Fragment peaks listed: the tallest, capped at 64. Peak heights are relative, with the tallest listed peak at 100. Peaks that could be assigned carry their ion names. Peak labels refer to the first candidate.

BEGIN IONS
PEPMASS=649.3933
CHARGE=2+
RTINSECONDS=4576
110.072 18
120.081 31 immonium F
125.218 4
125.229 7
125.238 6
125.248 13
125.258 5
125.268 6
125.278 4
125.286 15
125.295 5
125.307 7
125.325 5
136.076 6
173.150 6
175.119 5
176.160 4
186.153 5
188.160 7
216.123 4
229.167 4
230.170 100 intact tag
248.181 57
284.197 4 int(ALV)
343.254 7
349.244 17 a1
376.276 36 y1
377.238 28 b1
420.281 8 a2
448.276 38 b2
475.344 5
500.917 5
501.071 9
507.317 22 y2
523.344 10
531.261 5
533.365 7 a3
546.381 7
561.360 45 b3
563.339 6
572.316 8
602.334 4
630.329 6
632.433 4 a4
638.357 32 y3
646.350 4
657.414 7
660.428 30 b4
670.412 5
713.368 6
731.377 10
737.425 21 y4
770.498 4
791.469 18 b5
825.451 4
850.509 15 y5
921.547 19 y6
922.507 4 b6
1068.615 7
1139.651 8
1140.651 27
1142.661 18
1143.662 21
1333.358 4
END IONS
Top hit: [TMT6plex]-FALVMMK[TMT6plex]
Estimated probability: 99%
Modified residues: a TMT 6/10/11-plex tag on the N-terminus and a TMT 6/10/11-plex tag on K7
Chemical formula: C55[13C]8H106N10[15N]2O12S2
Monoisotopic mass: 1296.7704 Da
Precursor error: +1.3 ppm
Cleavages seen: 6 of 6
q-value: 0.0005
Measured neutral mass: 1296.772 Da

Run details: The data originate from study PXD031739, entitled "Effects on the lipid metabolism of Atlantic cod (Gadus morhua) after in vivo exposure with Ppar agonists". Sample species: Gadus morhua. Experimental condition: material: liver. The proteins had been digested by trypsin. The spectra come from Q Exactive, and fragmentation was by HCD.